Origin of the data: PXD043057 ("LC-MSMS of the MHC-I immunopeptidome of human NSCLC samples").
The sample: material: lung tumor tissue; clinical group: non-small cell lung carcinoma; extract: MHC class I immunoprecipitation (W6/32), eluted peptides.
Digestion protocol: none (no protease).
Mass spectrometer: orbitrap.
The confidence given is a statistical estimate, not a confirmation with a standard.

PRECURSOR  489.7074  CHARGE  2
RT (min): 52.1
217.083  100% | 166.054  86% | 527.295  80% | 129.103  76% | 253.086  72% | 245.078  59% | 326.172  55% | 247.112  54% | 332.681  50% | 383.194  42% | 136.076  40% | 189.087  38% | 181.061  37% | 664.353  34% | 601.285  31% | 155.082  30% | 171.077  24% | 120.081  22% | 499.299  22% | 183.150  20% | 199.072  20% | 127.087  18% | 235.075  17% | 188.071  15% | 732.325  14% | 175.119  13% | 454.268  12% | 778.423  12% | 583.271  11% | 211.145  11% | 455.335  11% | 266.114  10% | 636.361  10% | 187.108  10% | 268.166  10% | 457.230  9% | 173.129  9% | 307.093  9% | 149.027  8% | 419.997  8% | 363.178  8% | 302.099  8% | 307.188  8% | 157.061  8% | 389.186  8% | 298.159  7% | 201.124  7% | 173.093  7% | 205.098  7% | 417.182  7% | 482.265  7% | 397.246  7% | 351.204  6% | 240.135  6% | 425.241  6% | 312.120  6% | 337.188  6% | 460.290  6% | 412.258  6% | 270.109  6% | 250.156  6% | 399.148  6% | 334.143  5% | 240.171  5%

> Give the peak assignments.
y1 166.054; y2-CH4SO 189.087; a2 217.083; y2-H2O 235.075; b2 245.078; y2 253.086; int GPL 268.166; b3 302.099; int PLD 326.172; y3-H2O 334.143; int GPLD 383.194; b4 399.148; int PLDV 425.241

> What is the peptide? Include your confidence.
DEGPLDVSM[+15.9949]
Certainty: high, 99%

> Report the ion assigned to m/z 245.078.
The signal at m/z 245.078 is annotated b2: the first 2 residues (DE), charge 1+.

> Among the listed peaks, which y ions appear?
y1 and y2.

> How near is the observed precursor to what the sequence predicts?
Theoretical m/z 489.7079; mass error -1.0 ppm.

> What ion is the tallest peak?
Ion a2 is the peak at m/z 217.083: the first 2 residues (DE), charge 1+, minus CO.